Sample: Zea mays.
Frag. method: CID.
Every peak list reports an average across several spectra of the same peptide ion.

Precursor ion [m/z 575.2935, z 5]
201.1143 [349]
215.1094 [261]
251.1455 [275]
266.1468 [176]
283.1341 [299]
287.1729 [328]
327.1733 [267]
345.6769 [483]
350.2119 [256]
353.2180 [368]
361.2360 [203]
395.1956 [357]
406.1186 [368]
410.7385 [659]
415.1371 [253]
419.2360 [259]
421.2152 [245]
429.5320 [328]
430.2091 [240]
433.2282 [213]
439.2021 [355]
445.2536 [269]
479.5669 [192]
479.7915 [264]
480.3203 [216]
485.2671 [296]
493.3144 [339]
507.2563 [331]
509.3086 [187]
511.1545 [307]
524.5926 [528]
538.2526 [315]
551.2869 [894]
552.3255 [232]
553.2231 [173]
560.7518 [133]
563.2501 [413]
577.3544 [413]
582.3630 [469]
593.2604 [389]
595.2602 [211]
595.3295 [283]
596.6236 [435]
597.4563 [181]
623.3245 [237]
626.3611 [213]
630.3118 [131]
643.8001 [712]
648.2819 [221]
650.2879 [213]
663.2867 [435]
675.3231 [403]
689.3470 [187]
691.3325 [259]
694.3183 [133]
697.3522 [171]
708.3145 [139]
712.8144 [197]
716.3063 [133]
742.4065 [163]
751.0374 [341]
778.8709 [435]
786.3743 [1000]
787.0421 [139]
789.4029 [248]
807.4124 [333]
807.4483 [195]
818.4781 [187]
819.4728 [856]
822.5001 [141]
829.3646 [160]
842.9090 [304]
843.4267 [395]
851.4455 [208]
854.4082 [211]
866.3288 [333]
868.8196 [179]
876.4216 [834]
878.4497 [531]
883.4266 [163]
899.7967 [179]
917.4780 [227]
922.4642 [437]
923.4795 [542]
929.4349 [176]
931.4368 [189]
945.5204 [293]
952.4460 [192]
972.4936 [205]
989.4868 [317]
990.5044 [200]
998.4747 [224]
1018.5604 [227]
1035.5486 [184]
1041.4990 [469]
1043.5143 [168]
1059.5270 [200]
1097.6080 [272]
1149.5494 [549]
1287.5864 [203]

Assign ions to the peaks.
[(395.1956, "y3+ +YGR"), (551.2869, "y5+ +GV"), (789.4029, "y7+ +TH"), (876.4216, "y8+ +S"), (989.4868, "y9+ +L"), (1149.5494, "y10+ +C(cam)"), (643.8001, "y11++ +H"), (429.5320, "y11+++"), (694.3183, "y12++ +T"), (786.3743, "y14++ +LA"), (524.5926, "y14+++"), (842.9090, "y15++ +L"), (689.3470, "y18+++ +AYF"), (623.3245, "b5+"), (807.4124, "b7+ +PS"), (878.4497, "b8+ +A"), (1041.4990, "b9+ +Y"), (215.1094, "y2-NH3+"), (430.2091, "y8-NH3++"), (972.4936, "y9-NH3+"), (595.3295, "a5+"), (350.2119, "int VLH"), (990.5044, "y9+ 13C")]

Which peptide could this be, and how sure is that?
LVLHC(cam)PSAYFLLATHC(cam)LSTHGVYGR
How sure: 0.99
Could also be: n/a

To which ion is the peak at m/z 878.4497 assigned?
m/z 878.4497 is identified as b8+, representing the first 8 residues (LVLHCPSA), charge 1+.

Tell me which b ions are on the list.
b5, b7, b8 and b9.

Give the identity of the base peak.
m/z 786.3743 is labelled y14++, which refers to the last 14 residues (LATHCLSTHGVYGR), charge 2+.

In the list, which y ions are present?
y3, y5, y7, y8, y9, y10, y11, y12, y14, y15 and y18.